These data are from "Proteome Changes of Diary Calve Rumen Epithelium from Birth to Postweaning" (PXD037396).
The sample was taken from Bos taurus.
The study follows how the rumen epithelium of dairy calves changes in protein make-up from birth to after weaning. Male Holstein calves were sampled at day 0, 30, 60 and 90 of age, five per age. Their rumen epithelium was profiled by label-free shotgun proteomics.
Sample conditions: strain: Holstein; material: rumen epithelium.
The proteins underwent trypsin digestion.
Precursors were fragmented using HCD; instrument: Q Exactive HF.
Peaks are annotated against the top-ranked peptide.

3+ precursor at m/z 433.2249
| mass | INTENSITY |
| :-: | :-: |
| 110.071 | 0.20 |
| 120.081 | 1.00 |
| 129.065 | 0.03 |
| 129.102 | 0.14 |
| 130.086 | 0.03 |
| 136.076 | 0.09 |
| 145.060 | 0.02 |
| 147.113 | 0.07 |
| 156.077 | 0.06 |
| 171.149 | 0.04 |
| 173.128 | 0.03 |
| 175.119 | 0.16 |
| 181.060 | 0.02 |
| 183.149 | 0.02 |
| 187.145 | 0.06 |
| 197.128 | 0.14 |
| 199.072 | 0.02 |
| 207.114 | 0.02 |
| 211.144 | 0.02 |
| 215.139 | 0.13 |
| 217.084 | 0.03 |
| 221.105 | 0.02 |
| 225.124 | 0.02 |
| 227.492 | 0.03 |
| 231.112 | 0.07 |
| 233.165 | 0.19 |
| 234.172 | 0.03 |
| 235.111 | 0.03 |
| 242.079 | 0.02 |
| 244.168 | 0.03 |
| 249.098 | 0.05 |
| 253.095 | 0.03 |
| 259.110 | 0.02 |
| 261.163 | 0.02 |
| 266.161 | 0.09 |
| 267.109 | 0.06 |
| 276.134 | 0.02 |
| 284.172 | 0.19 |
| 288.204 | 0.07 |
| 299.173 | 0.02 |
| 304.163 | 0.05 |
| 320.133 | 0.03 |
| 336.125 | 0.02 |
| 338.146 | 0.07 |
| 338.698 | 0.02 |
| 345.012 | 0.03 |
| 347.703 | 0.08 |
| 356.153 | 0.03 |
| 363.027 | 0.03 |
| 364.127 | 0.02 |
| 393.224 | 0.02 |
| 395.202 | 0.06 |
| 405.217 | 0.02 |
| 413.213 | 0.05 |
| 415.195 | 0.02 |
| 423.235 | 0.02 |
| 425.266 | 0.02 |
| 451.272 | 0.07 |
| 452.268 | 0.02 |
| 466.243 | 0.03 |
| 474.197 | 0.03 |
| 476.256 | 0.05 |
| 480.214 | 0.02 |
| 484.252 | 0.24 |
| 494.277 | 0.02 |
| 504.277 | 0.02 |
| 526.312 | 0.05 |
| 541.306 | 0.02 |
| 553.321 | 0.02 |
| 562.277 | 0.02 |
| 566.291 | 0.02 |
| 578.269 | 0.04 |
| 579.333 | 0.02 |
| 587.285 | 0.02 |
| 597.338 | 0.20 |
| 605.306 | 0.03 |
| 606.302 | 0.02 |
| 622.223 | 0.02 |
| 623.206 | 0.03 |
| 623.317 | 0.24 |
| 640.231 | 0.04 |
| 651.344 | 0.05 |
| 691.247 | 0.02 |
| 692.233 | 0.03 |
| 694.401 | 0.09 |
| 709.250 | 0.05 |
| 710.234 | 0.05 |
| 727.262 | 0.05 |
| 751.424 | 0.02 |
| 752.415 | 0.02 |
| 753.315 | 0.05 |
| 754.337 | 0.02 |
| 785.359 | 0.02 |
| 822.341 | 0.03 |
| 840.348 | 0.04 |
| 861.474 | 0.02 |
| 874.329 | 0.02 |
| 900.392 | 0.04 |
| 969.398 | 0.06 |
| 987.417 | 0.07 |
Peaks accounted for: 110.071 = H immonium; 136.076 = Y immonium; 175.119 = y(1)+; 288.204 = y(2)+; 299.173 = y(5)++; 338.698 = y(6)-H2O++; 347.703 = y(6)++; 425.266 = y(3)+; 526.312 = y(4)+; 562.277 = b(10)++; 579.333 = y(5)-H2O+; 597.338 = y(5)+; 694.401 = y(6)+; 754.337 = b(7)-H2O+
Match: (pyro)-QYESLPATHIR
Posterior probability: 0.98
Mods: cyclisation to pyroglutamate on the N-terminus
Elemental formula: C58H88N16O18
Monoisotopic mass: 1296.6463 Da
Protein match: Metastasis-associated protein MTA3 (MTA3, A6QL72)
Position in protein: 96-106
Neutral mass: 1296.653 Da
Residues the ladder does not order: Q1-L5